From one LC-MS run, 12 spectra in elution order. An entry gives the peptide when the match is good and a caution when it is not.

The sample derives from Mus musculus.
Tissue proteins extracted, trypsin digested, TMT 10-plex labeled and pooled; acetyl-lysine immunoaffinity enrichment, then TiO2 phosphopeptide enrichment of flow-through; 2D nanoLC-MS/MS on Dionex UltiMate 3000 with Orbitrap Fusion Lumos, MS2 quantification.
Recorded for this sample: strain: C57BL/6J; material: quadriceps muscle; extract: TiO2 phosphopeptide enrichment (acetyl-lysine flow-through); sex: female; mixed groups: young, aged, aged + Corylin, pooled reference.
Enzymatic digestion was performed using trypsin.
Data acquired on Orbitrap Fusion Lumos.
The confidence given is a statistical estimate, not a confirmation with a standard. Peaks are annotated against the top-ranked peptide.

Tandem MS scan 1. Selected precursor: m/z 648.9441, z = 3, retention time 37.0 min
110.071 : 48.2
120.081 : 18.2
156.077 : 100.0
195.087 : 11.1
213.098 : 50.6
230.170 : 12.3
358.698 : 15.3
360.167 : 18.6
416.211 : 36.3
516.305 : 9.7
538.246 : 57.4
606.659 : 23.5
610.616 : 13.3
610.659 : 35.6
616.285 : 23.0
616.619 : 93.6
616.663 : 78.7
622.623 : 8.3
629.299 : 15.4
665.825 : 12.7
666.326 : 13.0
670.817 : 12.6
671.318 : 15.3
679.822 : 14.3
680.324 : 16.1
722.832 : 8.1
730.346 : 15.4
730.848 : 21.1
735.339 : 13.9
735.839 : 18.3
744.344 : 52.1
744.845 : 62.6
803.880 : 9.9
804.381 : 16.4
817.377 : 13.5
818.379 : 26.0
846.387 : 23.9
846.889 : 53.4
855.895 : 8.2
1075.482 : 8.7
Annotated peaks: immonium H at 110.071, immonium F at 120.081, y1 at 156.077, y2-H2O at 195.087, y2 at 213.098, whole tag at 230.170, b5^2+ at 358.698, y3 at 360.167, b6^2+ at 416.211, b8^2+ at 538.246, parent-H3PO4^3+ at 616.285, b10-H3PO4^2+ at 629.299, b11-H3PO4^2+ at 679.822, b11-H3PO4^2+ 13C at 680.324, b12-H3PO4^2+ at 744.344, b12-H3PO4^2+ 13C at 744.845, b14-H3PO4^2+ at 846.387, b8 at 1075.482
Shortlist:
1) [+229.1629]-ASRGDDEDIS[+79.9663]TEFGH: 85%
2) [+229.1629]-ASRGDDEDIST[+79.9663]EFGH: 15%
Same sequence; the site is what is uncertain.

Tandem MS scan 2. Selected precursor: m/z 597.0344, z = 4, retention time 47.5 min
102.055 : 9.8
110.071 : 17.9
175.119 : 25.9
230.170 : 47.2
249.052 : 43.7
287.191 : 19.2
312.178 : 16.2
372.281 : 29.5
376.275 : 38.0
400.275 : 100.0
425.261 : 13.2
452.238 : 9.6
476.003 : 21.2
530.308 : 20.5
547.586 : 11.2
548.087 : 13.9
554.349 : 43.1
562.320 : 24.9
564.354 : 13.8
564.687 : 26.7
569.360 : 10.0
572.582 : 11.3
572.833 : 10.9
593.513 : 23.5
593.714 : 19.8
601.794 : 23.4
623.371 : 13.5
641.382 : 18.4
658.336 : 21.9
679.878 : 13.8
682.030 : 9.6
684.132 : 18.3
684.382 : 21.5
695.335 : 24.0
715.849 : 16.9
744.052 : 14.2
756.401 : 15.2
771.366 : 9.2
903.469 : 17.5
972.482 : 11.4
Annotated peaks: immonium E at 102.055, immonium H at 110.071, y1 at 175.119, whole tag at 230.170, b1 at 287.191, y2 at 312.178, a2 at 372.281, b2 at 400.275, y3 at 425.261, y7^2+ at 452.238, b4 at 554.349, y4 at 562.320, y10-H3PO4^2+ at 601.794, b5-H2O at 623.371, b5 at 641.382, y11-H3PO4^2+ at 658.336, y12-H3PO4^2+ at 715.849, y6 at 756.401, y7 at 903.469, b8 at 972.482
Shortlist:
1) [+229.1629]-GIPGSSEDLS[+79.9663]TEFGHHIHR: 65%
2) [+229.1629]-GIPGSSEDLST[+79.9663]EFGHHIHR: 35%
Same sequence; the site is what is uncertain.

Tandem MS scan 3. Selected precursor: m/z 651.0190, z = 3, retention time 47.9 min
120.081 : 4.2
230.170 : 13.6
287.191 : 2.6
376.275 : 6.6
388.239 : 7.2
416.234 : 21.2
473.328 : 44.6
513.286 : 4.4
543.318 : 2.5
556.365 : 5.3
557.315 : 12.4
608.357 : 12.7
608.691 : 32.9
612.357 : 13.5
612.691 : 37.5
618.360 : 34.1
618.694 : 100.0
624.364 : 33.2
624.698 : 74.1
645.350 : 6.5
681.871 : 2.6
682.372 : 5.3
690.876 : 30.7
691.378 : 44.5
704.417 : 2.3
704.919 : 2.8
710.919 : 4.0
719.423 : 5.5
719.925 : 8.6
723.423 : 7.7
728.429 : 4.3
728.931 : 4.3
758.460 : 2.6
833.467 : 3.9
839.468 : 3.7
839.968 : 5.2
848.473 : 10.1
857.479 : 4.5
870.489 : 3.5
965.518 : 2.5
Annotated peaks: immonium F at 120.081, whole tag at 230.170, b1 at 287.191, y1 at 376.275, a2 at 388.239, b2 at 416.234, y2 at 473.328, b3 at 513.286, y3-H3PO4 at 556.365, b8^2+ at 557.315, parent-H3PO4^3+ at 618.360, parent-NH3^3+ at 645.350, b11-H3PO4^2+ at 690.876, b11-H3PO4^2+ 13C at 691.378, y11-H3PO4^2+ at 719.423, y11-H3PO4^2+ 13C at 719.925, b5 at 723.423, b6 at 870.489
Shortlist:
1) [+229.1629]-GEPPLFSRPST[+79.9663]PK[+229.1629]: 90%
2) [+229.1629]-GEPPLFS[+79.9663]RPSTPK[+229.1629]: 5%
Same sequence; the site is what is uncertain.

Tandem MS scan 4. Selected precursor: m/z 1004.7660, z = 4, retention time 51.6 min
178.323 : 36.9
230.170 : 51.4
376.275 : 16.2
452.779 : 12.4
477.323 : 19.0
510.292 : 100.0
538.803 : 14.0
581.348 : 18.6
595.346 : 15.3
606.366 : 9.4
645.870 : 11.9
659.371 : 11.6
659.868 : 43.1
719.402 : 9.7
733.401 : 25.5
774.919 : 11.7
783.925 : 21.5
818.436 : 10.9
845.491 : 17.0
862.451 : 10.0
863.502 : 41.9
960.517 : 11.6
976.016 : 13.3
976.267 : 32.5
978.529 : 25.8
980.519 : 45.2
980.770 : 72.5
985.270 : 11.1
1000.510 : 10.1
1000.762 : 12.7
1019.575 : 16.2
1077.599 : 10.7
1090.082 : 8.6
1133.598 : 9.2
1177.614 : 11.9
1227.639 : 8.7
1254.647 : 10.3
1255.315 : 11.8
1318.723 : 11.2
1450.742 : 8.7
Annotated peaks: whole tag at 230.170, y1 at 376.275, b4^2+ at 452.779, y2 at 477.323, b5^2+ at 510.292, b6^2+ at 538.803, b7^2+ at 595.346, y3 at 606.366, b8^2+ at 659.868, b9^2+ at 733.401, b10-H2O^2+ at 774.919, b10^2+ at 783.925, b11-H2O^2+ at 818.436, y6-H2O at 845.491, b12-NH3^2+ at 862.451, y6 at 863.502, y7-NH3 at 960.517, b5 at 1019.575, b8 at 1318.723
Shortlist:
1) [+229.1629]-TK[+229.1629]SEN[+0.9840]GLEFTSSGSANT[+79.9663]ETTK[+229.1629]VNGSLETK[+229.1629] isolated at M+1: 90%

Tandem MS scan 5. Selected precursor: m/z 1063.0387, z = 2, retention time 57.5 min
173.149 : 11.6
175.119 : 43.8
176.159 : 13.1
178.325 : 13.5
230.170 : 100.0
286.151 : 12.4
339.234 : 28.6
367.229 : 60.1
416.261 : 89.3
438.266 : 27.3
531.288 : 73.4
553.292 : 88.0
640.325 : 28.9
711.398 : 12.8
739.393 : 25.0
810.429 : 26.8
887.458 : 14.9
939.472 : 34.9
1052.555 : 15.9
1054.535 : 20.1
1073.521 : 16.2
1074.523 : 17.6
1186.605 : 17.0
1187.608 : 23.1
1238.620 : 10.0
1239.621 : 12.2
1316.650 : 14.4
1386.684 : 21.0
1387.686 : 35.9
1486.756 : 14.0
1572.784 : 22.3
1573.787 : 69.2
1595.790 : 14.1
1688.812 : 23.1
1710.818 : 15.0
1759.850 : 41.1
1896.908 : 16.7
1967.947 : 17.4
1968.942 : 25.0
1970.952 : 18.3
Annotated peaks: y1 at 175.119, whole tag at 230.170, y2-NH3 at 286.151, a1 at 339.234, b1 at 367.229, y3 at 416.261, b2 at 438.266, y4 at 531.288, b3 at 553.292, b4 at 640.325, a5 at 711.398, b5 at 739.393, b6 at 810.429, y7 at 887.458, b7 at 939.472, b8 at 1052.555, parent-NH3^2+ at 1054.535, y9 at 1073.521, y9 13C at 1074.523, y10 at 1186.605, y10 13C at 1187.608, b10 at 1238.620, b10 13C at 1239.621, y12 at 1386.684, y14 at 1572.784
Shortlist:
1) [+229.1629]-HADSVAELGEQIDN[+0.9840]LQR: 98%

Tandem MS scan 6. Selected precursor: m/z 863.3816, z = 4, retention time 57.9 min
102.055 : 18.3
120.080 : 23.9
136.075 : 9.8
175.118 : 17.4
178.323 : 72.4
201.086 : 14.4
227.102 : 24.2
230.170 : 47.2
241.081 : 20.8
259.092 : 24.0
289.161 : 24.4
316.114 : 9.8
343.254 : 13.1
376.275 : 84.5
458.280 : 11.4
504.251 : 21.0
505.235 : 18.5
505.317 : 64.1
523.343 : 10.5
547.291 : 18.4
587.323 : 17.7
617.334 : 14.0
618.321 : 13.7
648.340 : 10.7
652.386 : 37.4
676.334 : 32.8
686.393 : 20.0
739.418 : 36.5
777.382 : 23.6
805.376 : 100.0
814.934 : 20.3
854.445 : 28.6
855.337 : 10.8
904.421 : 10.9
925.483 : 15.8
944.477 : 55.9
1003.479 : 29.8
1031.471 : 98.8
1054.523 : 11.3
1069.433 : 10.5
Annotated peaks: immonium E at 102.055, immonium F at 120.080, AE internal at 201.086, EP internal at 227.102, whole tag at 230.170, EE-H2O internal at 241.081, EE internal at 259.092, DAE internal at 316.114, y1 at 376.275, y2 at 505.317, b3 at 547.291, a4 at 648.340, y3 at 652.386, b4 at 676.334, a5 at 777.382, b5 at 805.376, a7 at 1003.479, b7 at 1031.471
Shortlist:
1) [+229.1629]-TSEEEPEPSVSENEEVDAEEANS[+79.9663]FQ[+0.9840]K[+229.1629] isolated at M+1: 85%

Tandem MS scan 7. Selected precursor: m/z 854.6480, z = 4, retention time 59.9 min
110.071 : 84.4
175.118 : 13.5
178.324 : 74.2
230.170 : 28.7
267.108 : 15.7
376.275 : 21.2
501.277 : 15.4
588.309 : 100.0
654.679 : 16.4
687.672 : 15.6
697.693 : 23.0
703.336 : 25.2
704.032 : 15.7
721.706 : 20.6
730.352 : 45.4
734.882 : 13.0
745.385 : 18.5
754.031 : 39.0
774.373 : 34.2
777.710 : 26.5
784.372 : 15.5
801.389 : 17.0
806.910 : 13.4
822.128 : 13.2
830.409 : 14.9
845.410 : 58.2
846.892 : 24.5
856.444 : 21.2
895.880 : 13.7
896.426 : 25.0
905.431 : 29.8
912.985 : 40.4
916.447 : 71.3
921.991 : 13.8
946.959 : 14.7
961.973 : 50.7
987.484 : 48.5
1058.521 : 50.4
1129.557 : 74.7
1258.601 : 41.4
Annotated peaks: immonium H at 110.071, y1 at 175.118, whole tag at 230.170, HE internal at 267.108, y5 at 501.277, y6 at 588.309, y7 at 703.336, y8 at 774.373, y9 at 845.410, b14-H2O^2+ at 895.880, b15-H3PO4^2+ at 905.431, y10 at 916.447, b16-H3PO4^2+ at 961.973, y11 at 987.484, y12 at 1058.521, y13 at 1129.557, y14 at 1258.601
Shortlist:
1) [+229.1629]-TS[+79.9663]LAS[+79.9663]LRSEQSN[+0.9840]GSVLHEAAAAAADSPAGTR: 80%

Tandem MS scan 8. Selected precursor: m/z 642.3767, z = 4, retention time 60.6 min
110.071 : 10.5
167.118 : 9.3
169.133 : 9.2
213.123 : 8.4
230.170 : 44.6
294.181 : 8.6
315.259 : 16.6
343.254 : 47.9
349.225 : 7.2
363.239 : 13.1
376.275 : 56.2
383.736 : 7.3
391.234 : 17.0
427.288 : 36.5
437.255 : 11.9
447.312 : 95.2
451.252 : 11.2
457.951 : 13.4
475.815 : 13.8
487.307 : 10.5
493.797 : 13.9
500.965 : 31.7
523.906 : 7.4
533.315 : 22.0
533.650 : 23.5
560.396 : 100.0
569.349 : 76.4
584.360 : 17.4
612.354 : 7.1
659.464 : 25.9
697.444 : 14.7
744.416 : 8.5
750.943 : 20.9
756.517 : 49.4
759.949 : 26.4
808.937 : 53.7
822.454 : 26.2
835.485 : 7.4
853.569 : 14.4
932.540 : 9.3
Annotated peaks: whole tag at 230.170, PPV internal at 294.181, a1 at 315.259, b1 at 343.254, y1 at 376.275, PPPV internal at 391.234, y6^2+ at 427.288, y2 at 447.312, y7^2+ at 475.815, K[+229.1629]E internal at 487.307, y3 at 560.396, b3 at 569.349, K[+229.1629]EP internal at 584.360, y4 at 659.464, PIK[+229.1629]E internal at 697.444, b9^2+ at 744.416, y5 at 756.517, b10-H3PO4^2+ at 759.949, b10^2+ at 808.937, b6-H3PO4 at 822.454, y6 at 853.569
Shortlist:
1) [+229.1629]-IPEPSS[+79.9663]PIK[+229.1629]EPPPVLAK[+229.1629]: 80%
2) [+229.1629]-IPEPS[+79.9663]SPIK[+229.1629]EPPPVLAK[+229.1629]: 20%
Same sequence; the site is what is uncertain.

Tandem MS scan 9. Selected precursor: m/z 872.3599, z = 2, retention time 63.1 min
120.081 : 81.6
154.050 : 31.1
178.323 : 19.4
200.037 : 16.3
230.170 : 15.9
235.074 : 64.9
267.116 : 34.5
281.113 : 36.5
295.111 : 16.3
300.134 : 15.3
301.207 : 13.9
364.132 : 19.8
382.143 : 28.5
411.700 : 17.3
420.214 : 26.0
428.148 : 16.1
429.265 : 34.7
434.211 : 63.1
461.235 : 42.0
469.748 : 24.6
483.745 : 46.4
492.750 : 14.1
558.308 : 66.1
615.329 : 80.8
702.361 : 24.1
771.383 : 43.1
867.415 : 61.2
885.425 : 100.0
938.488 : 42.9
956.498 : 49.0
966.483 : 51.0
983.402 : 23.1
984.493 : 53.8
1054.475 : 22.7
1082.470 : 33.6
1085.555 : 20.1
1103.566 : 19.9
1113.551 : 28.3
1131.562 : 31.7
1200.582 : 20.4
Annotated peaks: immonium F at 120.081, whole tag at 230.170, SM[+15.9949] internal at 235.074, M[+15.9949]F-CO internal at 267.116, y2 at 281.113, M[+15.9949]F internal at 295.111, b1 at 301.207, FSM[+15.9949]-H2O internal at 364.132, FSM[+15.9949] internal at 382.143, y3 at 428.148, b3 at 429.265, b4 at 558.308, b5 at 615.329, b6 at 702.361, b7-H3PO4 at 771.383, b8-H3PO4 at 885.425, b8 at 983.402, b9-H3PO4 at 984.493, a9 at 1054.475, b9 at 1082.470, b10-H3PO4 at 1131.562
Shortlist:
1) [+229.1629]-AGAEGSS[+79.9663]NVFSM[+15.9949]FD: 95%

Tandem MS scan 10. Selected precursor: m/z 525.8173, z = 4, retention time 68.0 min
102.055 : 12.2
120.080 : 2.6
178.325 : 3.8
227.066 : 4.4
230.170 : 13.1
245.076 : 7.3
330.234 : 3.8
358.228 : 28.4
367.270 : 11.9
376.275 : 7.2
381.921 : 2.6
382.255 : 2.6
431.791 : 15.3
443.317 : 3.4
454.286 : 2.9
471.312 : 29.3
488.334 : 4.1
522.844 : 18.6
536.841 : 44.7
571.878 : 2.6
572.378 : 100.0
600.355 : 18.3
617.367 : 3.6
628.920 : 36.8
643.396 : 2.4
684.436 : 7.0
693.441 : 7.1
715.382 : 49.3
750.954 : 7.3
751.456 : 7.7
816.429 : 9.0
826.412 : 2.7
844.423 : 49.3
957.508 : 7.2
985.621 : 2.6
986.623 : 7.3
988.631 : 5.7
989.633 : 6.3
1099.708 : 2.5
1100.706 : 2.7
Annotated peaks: immonium E at 102.055, ED-H2O internal at 227.066, whole tag at 230.170, ED internal at 245.076, a1 at 330.234, b1 at 358.228, y2^2+ at 367.270, y1 at 376.275, y6^3+ at 381.921, y6^3+ 13C at 382.255, a2 at 443.317, b2-NH3 at 454.286, b2 at 471.312, y5^2+ at 522.844, y6^2+ at 572.378, b3 at 600.355, y7^2+ at 628.920, y8-H2O^2+ at 684.436, y8^2+ at 693.441, b4 at 715.382, y9^2+ at 750.954, y9^2+ 13C at 751.456, a5 at 816.429, b5-H2O at 826.412, b5 at 844.423, b6 at 957.508
Shortlist:
1) [+229.1629]-QLEDELVSLQ[-17.0265]K[+229.1629]K[+229.1629]: 70%

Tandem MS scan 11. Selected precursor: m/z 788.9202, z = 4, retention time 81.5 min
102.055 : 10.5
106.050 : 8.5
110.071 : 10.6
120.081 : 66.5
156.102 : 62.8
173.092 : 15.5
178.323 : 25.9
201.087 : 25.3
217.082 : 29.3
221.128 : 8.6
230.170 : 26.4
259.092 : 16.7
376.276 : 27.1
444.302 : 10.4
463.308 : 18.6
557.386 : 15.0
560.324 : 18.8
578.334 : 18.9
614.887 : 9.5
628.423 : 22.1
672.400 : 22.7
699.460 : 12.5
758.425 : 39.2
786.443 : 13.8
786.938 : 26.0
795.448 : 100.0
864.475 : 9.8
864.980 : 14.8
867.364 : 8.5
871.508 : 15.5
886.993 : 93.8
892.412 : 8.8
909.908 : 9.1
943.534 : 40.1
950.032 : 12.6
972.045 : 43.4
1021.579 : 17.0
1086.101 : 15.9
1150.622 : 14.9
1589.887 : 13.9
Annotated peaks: immonium E at 102.055, y1 at 106.050, immonium F at 120.081, AE-CO internal at 173.092, AE internal at 201.087, y2-H2O at 217.082, whole tag at 230.170, EE internal at 259.092, b2 at 444.302, b3 at 557.386, b8^2+ at 614.887, b4 at 628.423, b9^2+ at 672.400, b5 at 699.460, b11^2+ at 758.425, b12^2+ at 786.938, b7 at 871.508, b13^2+ at 886.993, b14^2+ at 943.534, b15^2+ at 972.045, b16^2+ at 1021.579, b17^2+ at 1086.101, b18^2+ at 1150.622
Shortlist:
1) [+229.1629]-TLLAAGDK[+229.1629]DGDGK[+72.0211]IGVEEFSTLVAES: 75%

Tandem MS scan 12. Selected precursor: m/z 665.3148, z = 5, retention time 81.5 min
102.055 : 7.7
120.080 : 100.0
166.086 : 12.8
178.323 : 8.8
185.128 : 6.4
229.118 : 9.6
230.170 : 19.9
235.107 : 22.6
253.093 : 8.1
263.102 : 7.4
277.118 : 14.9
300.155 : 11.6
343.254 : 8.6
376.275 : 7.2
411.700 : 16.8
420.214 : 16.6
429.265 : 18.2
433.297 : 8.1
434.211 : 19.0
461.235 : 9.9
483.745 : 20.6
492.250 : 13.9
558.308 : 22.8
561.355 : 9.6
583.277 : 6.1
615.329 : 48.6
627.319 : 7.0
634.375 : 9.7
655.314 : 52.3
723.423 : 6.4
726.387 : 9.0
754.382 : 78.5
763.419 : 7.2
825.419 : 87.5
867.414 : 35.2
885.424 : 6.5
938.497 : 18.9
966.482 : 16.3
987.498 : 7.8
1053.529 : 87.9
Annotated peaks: immonium E at 102.055, immonium F at 120.080, y1 at 166.086, whole tag at 230.170, b3 at 429.265, b4 at 558.308, b5 at 615.329, EFK[+229.1629] internal at 634.375, y4 at 723.423, y10-H2O^2+ at 726.387, EFK[+229.1629]E internal at 763.419, b8-H3PO4 at 885.424
Shortlist:
1) [+229.1629]-AGAEGS[+79.9663]SNVFSM[+15.9949]FDQTQIQEFK[+229.1629]EAF: 40%
2) [+229.1629]-AGAEGSS[+79.9663]NVFSM[+15.9949]FDQTQIQEFK[+229.1629]EAF: 35%
3) [+229.1629]-AGAEGSSNVFSM[+15.9949]FDQT[+79.9663]QIQEFK[+229.1629]EAF: 5%
Same sequence; the site is what is uncertain.